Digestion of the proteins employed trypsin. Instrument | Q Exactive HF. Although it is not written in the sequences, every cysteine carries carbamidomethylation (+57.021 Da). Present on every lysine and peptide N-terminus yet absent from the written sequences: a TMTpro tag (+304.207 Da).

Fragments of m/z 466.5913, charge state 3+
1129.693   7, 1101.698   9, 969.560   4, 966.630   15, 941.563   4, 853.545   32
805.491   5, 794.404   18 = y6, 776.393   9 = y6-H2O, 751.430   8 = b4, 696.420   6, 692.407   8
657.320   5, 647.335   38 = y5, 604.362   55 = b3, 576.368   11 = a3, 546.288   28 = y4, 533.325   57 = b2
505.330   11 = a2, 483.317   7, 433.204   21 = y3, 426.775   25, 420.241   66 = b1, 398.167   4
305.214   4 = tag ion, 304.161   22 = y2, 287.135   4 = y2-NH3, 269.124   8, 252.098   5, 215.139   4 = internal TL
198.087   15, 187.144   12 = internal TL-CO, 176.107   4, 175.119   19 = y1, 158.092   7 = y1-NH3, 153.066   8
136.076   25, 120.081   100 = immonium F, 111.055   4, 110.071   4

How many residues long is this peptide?
9 residues long.

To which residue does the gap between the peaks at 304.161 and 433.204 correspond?
A gap of 129.043 fits glutamate (E), residue mass 129.043.

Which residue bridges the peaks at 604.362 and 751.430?
Observed difference: 147.068. Matching residue: phenylalanine (F). Residue mass: 147.068.

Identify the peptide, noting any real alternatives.
DLAFTLEER
Confidence: 99%

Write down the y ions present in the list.
y1, y2, y3, y4, y5 and y6.